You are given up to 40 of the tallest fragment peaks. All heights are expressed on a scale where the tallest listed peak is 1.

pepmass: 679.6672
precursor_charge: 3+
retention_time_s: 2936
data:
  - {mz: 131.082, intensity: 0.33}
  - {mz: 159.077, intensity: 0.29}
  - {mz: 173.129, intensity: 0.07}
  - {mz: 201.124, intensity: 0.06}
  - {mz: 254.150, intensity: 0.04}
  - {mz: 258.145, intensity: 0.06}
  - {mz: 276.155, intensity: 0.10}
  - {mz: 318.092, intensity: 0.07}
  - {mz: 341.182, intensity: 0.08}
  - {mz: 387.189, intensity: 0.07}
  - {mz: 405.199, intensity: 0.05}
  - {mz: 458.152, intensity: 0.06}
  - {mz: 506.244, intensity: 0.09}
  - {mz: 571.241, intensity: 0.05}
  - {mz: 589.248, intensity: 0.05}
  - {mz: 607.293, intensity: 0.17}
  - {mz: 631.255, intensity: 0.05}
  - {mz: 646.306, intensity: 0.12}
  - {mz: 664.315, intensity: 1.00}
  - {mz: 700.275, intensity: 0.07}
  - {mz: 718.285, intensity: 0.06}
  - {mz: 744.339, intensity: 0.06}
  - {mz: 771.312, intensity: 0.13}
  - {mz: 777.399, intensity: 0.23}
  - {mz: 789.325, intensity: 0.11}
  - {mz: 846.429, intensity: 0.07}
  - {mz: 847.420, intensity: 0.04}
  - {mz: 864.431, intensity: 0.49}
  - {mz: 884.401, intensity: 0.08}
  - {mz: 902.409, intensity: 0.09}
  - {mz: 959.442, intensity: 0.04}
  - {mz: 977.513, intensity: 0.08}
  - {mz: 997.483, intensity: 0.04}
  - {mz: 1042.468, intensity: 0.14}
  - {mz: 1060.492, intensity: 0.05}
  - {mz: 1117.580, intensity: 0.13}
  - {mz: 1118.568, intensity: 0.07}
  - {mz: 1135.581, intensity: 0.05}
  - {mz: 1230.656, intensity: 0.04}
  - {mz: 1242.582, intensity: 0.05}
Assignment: SASDDLEALGTLSLGTTEEK
Est. probability: 99%
Modified residues: none
Formula: C84H141N21O37
Calculated mass: 2035.9797 Da
Mass error: +0.0 ppm
Intensity explained: 94%
Bond coverage: 14 of 19
Precursor neutral mass: 2035.980 Da
What each peak is: 664.315: y6 | 864.431: y8 | 131.082: a2 | 159.077: b2 | 777.399: y7 | 607.293: y5 | 1042.468: b11-18 | 1117.580: y11-18 | 771.312: b8-18 | 646.306: y6-18 | 789.325: b8 | 276.155: y2 | 506.244: y4 | 902.409: b9 | 977.513: y9 | 884.401: b9-18 | 318.092: int. SDD | 700.275: b7-18 | 1118.568: y11-17 | 387.189: y3-18 | 846.429: y8-18 | 173.129: int. LS-28 | 718.285: b7 | 201.124: int. LS | 458.152: b5-18 | 258.145: y2-18 | 1060.492: b11 | 405.199: y3 | 1135.581: y11 | 589.248: b6 | 1242.582: b13-18 | 571.241: b6-18 | 959.442: b10 | 1230.656: y12-18

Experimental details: Species sampled: Homo sapiens. Fragmentation was done with HCD.